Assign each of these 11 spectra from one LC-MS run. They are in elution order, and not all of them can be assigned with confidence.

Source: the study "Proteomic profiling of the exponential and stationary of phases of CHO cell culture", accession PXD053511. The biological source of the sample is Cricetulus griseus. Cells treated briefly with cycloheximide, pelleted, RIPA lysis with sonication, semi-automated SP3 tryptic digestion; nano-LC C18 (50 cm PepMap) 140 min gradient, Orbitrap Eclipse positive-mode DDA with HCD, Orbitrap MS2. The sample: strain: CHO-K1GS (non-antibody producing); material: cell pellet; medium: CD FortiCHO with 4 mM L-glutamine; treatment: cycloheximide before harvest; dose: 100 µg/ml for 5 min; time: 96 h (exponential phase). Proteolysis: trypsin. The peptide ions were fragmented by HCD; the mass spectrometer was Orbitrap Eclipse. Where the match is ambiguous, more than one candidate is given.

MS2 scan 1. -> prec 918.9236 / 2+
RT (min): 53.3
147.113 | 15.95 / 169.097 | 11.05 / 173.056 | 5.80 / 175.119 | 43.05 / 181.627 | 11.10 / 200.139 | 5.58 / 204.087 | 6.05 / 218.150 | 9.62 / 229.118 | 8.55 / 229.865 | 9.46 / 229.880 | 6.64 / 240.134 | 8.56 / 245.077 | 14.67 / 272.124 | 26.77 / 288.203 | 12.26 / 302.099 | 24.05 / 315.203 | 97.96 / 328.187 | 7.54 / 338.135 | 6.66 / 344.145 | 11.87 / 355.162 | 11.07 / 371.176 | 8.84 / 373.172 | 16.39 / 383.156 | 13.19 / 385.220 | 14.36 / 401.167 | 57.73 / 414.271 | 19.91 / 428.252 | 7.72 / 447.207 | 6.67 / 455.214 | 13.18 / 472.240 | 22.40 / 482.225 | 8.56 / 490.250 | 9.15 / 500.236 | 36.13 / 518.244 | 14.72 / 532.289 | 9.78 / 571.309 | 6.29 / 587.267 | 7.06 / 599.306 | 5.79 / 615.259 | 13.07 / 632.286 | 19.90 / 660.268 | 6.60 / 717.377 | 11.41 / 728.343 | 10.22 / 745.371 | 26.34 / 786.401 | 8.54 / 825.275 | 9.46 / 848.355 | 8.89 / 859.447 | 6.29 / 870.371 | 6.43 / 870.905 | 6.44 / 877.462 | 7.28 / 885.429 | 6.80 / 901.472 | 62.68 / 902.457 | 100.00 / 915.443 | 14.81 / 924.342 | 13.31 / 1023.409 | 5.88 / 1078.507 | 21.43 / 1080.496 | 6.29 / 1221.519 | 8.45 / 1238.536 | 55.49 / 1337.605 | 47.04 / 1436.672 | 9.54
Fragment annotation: 147.113 y1; 169.097 int(PA); 173.056 int(GD); 200.139 y2-H2O; 218.150 y2; 229.118 int(EV); 245.077 int(DE); 272.124 b3; 302.099 int(GDE); 315.203 y3; 328.187 int(EVV); 344.145 int(DEV); 373.172 a4; 383.156 b4-H2O; 401.167 b4; 414.271 y4; 472.240 a5; 482.225 b5-H2O; 500.236 b5; 571.309 a6; 599.306 b6; 786.401 y7; 915.443 y8; 1078.507 y9; 1221.519 y10-NH3; 1238.536 y10; 1337.605 y11; 1436.672 y12
Match: VGDEVVC[Carbamidomethyl]YEENEVPAK
Confidence: 0.99
PTMs: carbamidomethylation on C7 | Precursor mass error: +4.3 ppm | Matched intensity: 53% | Bonds covered: 11 of 15

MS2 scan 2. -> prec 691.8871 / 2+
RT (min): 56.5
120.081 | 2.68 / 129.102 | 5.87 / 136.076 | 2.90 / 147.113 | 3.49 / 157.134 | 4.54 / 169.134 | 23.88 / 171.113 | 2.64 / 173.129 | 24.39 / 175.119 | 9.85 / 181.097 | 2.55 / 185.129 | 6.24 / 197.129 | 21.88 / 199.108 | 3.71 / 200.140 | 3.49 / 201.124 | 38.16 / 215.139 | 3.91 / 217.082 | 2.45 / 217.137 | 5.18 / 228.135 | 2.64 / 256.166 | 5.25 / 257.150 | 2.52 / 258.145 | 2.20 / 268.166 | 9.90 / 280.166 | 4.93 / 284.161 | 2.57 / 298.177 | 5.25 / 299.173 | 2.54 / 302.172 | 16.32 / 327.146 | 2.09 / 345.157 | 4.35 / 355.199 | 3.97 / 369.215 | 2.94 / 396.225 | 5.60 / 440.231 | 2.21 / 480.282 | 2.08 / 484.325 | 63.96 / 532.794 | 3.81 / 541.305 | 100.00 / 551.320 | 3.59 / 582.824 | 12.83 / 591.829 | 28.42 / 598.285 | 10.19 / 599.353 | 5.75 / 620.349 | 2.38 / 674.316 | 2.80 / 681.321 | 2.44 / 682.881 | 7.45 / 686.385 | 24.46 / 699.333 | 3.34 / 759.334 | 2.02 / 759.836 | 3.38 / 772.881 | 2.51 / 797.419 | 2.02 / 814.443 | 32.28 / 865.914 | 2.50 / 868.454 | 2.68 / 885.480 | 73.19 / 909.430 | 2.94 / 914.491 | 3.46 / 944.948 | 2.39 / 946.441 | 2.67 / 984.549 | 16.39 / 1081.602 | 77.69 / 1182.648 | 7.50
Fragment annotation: 129.102 y1-H2O; 147.113 y1; 157.134 int(LA-CO); 185.129 int(LA); 200.140 y2-H2O; 201.124 y2-NH3; 256.166 int(LAA); 284.161 b3-H2O; 302.172 b3; 355.199 b4-H2O; 532.794 b10²⁺; 541.305 y10²⁺; 682.881 precursor-H2O²⁺; 1081.602 y10
Match: TSLAALEQIHTAK
Confidence: 0.35

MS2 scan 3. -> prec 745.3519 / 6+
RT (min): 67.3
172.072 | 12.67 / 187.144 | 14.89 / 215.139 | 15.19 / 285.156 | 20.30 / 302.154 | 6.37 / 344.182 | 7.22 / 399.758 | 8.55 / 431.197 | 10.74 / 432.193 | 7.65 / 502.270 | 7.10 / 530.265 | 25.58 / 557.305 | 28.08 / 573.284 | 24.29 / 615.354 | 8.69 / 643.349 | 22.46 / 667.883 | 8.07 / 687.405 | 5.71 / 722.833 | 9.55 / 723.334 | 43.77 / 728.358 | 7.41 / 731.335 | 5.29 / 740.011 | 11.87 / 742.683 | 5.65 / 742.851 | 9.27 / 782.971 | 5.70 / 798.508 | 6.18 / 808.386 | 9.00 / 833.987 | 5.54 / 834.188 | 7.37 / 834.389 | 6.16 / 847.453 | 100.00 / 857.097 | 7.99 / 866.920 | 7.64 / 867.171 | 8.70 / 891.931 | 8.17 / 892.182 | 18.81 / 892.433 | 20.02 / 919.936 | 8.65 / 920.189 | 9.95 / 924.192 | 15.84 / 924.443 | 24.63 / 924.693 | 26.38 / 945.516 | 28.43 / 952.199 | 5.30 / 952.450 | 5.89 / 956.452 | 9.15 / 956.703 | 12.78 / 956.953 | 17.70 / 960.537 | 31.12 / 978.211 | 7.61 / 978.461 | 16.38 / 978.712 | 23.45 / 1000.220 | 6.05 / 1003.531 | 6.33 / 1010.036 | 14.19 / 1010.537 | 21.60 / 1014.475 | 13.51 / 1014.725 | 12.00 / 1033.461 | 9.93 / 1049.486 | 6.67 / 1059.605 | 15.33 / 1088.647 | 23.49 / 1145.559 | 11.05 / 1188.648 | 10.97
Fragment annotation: 172.072 b2; 285.156 b3; 399.758 y8²⁺; 667.883 y12²⁺; 798.508 y8
Match: NGLEGSSEETSFHDESLQDDREEIENNAYHVHPAGIVLTK
Confidence: 0.60
Probable co-eluting peptide: MGLEVIPVTSTTNK, 2+, precursor 745.40. Ions: 302.154 b3; 431.197 b4; 530.265 b5; 643.349 b6; 847.453 y8; 960.537 y9; 1059.605 y10; 1188.648 y11

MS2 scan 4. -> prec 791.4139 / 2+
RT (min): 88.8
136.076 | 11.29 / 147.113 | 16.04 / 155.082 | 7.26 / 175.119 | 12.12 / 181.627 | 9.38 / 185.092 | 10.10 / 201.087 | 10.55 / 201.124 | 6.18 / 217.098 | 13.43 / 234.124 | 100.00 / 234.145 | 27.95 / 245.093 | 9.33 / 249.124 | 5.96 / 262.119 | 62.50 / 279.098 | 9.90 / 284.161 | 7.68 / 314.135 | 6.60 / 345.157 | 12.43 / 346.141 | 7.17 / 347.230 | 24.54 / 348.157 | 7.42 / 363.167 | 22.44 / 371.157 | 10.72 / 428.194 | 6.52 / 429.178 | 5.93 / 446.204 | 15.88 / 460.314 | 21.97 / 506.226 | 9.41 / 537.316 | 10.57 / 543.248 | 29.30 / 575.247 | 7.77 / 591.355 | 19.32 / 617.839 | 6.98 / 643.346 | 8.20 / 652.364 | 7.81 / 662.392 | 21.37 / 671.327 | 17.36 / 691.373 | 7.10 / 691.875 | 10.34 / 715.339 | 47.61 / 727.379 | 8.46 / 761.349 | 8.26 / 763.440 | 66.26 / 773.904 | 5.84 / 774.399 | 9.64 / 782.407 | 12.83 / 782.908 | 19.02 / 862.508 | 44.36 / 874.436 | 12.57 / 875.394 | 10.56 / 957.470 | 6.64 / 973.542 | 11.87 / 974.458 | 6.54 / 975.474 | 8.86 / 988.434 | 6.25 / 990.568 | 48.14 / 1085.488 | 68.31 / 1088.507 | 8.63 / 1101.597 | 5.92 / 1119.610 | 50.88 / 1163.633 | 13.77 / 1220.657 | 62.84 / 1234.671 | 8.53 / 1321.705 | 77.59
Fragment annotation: 147.113 y1; 201.087 b2; 348.157 b3; 617.839 y11²⁺; 691.373 y12²⁺; 691.875 y12²⁺ M+1; 782.407 precursor-H2O²⁺; 782.908 precursor-H2O²⁺ M+1; 1163.633 y10; 1234.671 y11
Match: EAFAGDDVIKEFLK
Confidence: 0.90
PTMs: none | Precursor mass error: +2.9 ppm | Matched intensity: 9% | Bonds covered: 4 of 13
Probable co-eluting peptide: NFTTEQVTAMLLSK, 2+, precursor 791.91. Ions: 234.145 y2; 262.119 b2; 347.230 y3; 363.167 b3; 460.314 y4; 591.355 y5; 662.392 y6; 763.440 y7; 862.508 y8; 990.568 y9; 1119.610 y10; 1220.657 y11; 1321.705 y12

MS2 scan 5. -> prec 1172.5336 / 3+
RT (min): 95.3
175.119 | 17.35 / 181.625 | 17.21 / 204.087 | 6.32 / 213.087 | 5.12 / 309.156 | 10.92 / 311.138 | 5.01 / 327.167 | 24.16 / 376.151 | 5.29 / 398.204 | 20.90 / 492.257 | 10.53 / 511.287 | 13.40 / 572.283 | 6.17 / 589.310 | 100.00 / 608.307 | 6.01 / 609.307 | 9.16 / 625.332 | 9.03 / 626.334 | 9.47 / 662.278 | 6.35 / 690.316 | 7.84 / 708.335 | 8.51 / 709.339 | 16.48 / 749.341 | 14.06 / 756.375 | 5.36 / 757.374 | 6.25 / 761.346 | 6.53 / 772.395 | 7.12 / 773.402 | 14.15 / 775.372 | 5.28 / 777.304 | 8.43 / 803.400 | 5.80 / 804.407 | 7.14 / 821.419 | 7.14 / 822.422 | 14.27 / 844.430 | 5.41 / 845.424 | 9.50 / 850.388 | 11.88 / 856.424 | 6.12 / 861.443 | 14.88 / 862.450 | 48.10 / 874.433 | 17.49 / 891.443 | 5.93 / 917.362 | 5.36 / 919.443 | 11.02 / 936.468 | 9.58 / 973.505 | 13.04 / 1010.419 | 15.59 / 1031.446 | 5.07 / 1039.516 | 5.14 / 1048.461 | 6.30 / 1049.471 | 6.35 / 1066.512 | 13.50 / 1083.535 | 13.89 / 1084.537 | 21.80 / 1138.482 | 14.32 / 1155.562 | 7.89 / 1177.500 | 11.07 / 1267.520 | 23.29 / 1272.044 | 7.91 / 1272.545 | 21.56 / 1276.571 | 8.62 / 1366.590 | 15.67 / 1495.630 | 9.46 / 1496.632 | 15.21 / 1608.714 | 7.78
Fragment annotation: 175.119 y1; 376.151 int(PDY); 492.257 y4; 572.283 y5-NH3; 589.310 y5; 662.278 int(PDYTGQ); 690.316 b7; 749.341 y6; 803.400 b8; 850.388 y7; 856.424 b9-H2O; 874.433 b9; 973.505 b10; 1010.419 y8; 1138.482 y9; 1267.520 y10; 1272.044 y22²⁺; 1272.545 y22²⁺ M+1; 1366.590 y11; 1495.630 y12; 1496.632 y12 M+1; 1608.714 y13
Match: VSGISMDIAVPDYTGQDSALEVEQC[Carbamidomethyl]TC[Carbamidomethyl]PPGYR
Confidence: 0.90
PTMs: carbamidomethylation on C25 and carbamidomethylation on C27 | Precursor mass error: +2.8 ppm | Matched intensity: 44% | Bonds covered: 15 of 31

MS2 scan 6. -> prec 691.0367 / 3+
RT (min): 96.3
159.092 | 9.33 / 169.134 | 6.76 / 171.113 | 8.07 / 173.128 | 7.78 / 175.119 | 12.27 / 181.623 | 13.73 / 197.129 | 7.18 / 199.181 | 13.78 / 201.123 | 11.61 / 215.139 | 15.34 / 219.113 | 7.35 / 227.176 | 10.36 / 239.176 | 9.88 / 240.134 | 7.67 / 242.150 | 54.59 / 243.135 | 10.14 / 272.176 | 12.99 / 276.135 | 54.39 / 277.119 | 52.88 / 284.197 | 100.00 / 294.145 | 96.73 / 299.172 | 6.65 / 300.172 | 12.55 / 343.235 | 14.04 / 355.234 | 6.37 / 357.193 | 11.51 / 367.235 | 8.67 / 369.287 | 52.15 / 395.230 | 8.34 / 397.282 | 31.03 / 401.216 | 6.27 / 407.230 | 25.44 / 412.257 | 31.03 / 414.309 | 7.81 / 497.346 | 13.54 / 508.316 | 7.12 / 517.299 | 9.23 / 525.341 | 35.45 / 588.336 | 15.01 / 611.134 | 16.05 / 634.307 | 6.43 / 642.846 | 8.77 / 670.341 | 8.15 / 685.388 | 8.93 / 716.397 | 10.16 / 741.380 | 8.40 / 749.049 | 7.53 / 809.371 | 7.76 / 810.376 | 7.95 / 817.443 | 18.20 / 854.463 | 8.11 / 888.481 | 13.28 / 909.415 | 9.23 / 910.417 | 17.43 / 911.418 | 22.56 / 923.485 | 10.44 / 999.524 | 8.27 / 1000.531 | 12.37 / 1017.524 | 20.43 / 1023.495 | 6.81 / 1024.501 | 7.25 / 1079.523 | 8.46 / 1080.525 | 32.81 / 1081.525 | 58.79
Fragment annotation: 215.139 a2; 243.135 b2; 517.299 y4; 588.336 y5; 670.341 b6; 716.397 y6; 741.380 b7; 817.443 y7; 854.463 b8; 888.481 y8; 923.485 b9-H2O; 1017.524 y9
Match: LEGQLEALSLEATQALQEK
Confidence: 0.90
PTMs: none | Precursor mass error: +1.8 ppm | Matched intensity: 13% | Bonds covered: 10 of 18
Probable co-eluting peptide: LWGLTEMFPER, 2+, precursor 689.85. Ions: 175.119 y1; 300.172 b2; 357.193 b3; 401.216 y3; 909.415 y7; 1079.523 y9

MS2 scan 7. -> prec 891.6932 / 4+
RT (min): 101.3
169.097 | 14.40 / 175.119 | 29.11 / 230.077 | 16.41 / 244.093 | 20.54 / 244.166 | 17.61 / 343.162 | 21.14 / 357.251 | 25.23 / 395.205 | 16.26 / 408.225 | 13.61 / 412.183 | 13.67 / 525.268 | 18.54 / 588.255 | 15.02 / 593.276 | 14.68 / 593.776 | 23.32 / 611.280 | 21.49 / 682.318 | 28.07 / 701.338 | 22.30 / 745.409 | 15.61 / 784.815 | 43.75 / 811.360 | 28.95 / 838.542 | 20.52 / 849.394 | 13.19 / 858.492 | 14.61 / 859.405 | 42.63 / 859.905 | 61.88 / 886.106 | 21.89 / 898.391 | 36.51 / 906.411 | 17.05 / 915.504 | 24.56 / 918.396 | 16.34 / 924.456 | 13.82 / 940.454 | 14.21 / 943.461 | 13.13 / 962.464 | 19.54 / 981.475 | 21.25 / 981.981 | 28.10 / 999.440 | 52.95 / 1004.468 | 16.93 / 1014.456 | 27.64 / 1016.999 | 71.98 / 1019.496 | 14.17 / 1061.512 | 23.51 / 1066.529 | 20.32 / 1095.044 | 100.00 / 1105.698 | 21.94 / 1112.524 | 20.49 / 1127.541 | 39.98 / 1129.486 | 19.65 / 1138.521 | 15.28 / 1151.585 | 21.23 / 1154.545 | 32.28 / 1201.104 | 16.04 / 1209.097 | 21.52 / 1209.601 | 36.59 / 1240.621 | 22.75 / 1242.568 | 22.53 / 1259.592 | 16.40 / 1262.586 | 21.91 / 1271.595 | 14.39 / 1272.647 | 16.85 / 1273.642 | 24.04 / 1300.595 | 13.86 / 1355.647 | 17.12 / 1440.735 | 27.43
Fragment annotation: 357.251 y3; 849.394 b10; 906.411 b11; 924.456 y16²⁺; 962.464 y8; 981.475 y17²⁺; 981.981 y17²⁺ M+1; 1016.999 y18²⁺; 1019.496 b12; 1066.529 y19²⁺; 1095.044 y20²⁺; 1151.585 y21²⁺; 1209.097 y22²⁺; 1209.601 y22²⁺ M+1; 1262.586 b14
Match: AAAGASAMFAGLQDLGVANGEDLKETLTNC[Carbamidomethyl]TEPLK
Confidence: 0.90
PTMs: carbamidomethylation on C30 | Precursor mass error: +4.3 ppm | Matched intensity: 28% | Bonds covered: 12 of 34 | From protein: Negative elongation factor complex member B (A0A8C2M7C9) | Species: Cricetulus griseus
Probable co-eluting peptide: LSEEEILENQDLFLTSEATDYGR, 3+, precursor 891.43. Ions: 175.119 y1; 395.205 y3; 588.255 b5; 611.280 y5; 682.318 y6; 701.338 b6; 811.360 y7; 898.391 y8; 943.461 b8; 999.440 y9; 1112.524 y10; 1259.592 y11; 1300.595 b11

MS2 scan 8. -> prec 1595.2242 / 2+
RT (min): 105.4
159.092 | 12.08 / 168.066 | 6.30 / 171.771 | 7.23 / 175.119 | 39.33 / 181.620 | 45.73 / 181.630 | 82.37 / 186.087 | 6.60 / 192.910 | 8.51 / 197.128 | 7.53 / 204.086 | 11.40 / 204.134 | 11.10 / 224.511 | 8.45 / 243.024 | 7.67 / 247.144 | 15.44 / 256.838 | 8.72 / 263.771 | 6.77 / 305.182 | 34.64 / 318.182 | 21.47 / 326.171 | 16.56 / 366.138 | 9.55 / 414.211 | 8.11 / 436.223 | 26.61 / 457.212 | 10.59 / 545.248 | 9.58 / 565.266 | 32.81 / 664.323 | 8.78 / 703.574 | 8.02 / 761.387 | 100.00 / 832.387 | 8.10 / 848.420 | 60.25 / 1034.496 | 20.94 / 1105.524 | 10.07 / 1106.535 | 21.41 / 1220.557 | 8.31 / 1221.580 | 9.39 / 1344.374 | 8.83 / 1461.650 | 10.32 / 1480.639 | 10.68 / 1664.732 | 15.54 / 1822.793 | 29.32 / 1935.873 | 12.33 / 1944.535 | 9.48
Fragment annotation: 159.092 imm W; 186.087 int(GQ); 197.128 int(PV); 204.134 y2; 247.144 b2; 305.182 y3; 318.182 b3; 326.171 int(PVE); 436.223 y4; 457.212 int(PVEM); 565.266 y5; 761.387 y7; 832.387 b8-H2O; 848.420 y8; 1034.496 y9; 1220.557 y11
Match: VFAWGMGTNYQLGTGQEEDAWSPVEMTGK
Confidence: 0.90
PTMs: none | Precursor mass error: +3.7 ppm | Matched intensity: 49% | Bonds covered: 10 of 28 | From protein: Regulator of chromosome condensation (Rcc1, A0A9J7JUE9) | Species: Cricetulus griseus

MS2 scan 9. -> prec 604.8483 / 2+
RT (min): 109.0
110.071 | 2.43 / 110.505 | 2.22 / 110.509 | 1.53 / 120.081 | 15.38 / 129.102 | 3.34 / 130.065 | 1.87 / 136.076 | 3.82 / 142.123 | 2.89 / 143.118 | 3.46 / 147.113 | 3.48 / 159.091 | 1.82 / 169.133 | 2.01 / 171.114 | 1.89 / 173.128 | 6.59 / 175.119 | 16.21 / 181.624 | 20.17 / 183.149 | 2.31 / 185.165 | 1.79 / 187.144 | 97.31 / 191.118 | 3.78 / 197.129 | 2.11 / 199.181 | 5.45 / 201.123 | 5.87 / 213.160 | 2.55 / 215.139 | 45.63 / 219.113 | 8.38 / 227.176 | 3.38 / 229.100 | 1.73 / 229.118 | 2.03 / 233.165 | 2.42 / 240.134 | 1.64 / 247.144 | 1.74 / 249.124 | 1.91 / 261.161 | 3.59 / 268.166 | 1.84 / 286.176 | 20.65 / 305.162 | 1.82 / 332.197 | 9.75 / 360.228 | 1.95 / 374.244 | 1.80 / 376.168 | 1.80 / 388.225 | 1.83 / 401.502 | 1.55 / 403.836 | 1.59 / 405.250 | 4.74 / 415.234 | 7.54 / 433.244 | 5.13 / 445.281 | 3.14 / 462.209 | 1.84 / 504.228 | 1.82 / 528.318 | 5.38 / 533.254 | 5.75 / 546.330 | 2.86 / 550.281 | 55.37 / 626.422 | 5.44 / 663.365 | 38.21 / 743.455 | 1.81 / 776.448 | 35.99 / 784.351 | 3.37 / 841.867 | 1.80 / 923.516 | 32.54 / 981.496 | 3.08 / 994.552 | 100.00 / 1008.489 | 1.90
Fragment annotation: 120.081 imm F; 175.119 y1; 187.144 a2; 191.118 int(AF-CO); 197.129 b2-H2O; 199.181 int(LL-CO); 215.139 b2; 219.113 int(AF); 227.176 int(LL); 229.100 int(PM); 233.165 int(FL-CO); 261.161 int(FL); 268.166 b3-H2O; 286.176 b3; 305.162 y2-NH3; 332.197 int(IAF); 374.244 int(FLL); 376.168 int(PMF); 405.250 a4; 415.234 b4-H2O; 433.244 b4; 445.281 int(IAFL); 528.318 b5-H2O; 533.254 y4-NH3; 546.330 b5; 550.281 y4; 663.365 y5; 776.448 y6; 923.516 y7; 994.552 y8
Match: TIAFLLPMFR
Confidence: 0.99
PTMs: none | Precursor mass error: +2.7 ppm | Matched intensity: 84% | Bonds covered: 6 of 9

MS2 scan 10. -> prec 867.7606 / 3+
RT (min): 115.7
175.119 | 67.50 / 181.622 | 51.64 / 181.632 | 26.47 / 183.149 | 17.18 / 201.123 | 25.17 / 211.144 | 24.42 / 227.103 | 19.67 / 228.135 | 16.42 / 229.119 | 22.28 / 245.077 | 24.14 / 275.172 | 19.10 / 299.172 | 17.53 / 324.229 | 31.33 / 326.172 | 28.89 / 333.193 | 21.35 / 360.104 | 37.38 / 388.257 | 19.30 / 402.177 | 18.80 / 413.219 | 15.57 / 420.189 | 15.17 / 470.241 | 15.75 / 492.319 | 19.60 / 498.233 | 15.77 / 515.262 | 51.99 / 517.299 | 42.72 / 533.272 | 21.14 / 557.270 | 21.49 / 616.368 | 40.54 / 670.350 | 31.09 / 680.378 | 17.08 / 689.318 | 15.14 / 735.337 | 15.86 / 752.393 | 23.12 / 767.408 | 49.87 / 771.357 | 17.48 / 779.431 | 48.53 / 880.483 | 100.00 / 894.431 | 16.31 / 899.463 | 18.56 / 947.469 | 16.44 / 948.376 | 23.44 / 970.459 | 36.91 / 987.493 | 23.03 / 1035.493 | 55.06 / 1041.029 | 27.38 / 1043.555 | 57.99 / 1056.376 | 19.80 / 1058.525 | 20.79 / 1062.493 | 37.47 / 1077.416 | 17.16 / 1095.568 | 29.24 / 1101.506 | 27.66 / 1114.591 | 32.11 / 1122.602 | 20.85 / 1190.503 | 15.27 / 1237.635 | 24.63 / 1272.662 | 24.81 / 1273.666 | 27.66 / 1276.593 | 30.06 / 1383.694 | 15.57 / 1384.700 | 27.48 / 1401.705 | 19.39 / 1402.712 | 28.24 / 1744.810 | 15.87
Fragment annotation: 333.193 y2; 557.270 b6; 670.350 b7; 680.378 y5; 767.408 y6; 880.483 y7; 970.459 b10; 1043.555 y8; 1101.506 b11; 1114.591 y9; 1272.662 y11; 1273.666 y11 M+1; 1383.694 y12-H2O; 1401.705 y12; 1402.712 y12 M+1
Match: SGQGQVIDANMVEGTAYLSSFLWK
Confidence: 0.99
PTMs: none | Precursor mass error: +0.7 ppm | Matched intensity: 29% | Bonds covered: 12 of 23
Probable co-eluting peptide: GNFTLPEVAEC[Carbamidomethyl]FDEITYVELQK, 3+, precursor 868.09. Ions: 275.172 y2; 388.257 y3; 420.189 b4; 517.299 y4; 533.272 b5; 616.368 y5; 779.431 y6; 1122.602 y9; 1237.635 y10; 1384.700 y11; 1744.810 y14

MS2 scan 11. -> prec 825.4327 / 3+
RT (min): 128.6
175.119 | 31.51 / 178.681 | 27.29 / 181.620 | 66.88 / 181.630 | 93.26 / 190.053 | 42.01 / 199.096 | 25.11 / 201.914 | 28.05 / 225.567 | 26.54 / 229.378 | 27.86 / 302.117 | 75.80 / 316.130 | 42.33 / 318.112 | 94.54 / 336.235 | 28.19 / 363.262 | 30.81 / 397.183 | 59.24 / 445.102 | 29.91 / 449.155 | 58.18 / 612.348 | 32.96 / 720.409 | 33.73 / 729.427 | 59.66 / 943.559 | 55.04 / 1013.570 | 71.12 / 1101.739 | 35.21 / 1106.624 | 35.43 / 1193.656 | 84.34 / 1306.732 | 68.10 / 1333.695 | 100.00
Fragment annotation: 175.119 y1; 190.053 b1; 318.112 b2; 397.183 int(PQGN); 449.155 b3; 729.427 y6; 943.559 y8; 1013.570 y18²⁺; 1106.624 y9; 1193.656 y10; 1306.732 y11
Match: [Acetyl]-M[Oxidation]QMPQGNPLLLSYTLQELLAR
Confidence: 0.70
Not ruled out: [Acetyl]-MQM[Oxidation]PQGNPLLLSYTLQELLAR (0.20)